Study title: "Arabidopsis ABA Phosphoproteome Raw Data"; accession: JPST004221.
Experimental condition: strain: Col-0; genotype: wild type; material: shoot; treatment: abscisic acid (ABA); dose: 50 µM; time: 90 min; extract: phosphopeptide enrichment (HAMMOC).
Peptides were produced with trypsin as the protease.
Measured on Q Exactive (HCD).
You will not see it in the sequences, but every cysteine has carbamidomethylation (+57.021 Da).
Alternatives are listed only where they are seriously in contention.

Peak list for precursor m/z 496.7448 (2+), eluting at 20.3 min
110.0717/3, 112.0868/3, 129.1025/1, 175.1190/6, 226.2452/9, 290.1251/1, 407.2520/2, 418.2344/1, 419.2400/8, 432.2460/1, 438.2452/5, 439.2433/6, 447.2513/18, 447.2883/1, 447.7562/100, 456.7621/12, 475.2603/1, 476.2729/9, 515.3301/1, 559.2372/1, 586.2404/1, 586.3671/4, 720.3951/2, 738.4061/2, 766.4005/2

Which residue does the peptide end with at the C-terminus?
Arginine (R)

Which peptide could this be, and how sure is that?
RIHS(ph)PFR
Match confidence: very high

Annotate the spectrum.
prec-98(2+) (447.76), b4-98 (476.27), y3 (419.24), y1 (175.12), immonium R-17 (112.09), immonium H (110.07), b3 (407.25), y6-98 (738.41), b6-98 (720.40), y4 (586.24)

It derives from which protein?
SRM102 (srm102, Q9FYB2), residues 292 to 298 (not unique: other genes encoding it, 4).

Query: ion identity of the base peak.
That peak, m/z 447.7562, is prec-98(2+): the whole peptide after loss of phosphoric acid.

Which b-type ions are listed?
b3.

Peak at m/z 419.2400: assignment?
What appears at m/z 419.2400 is y3, namely the last 3 residues (PFR), charge 1+.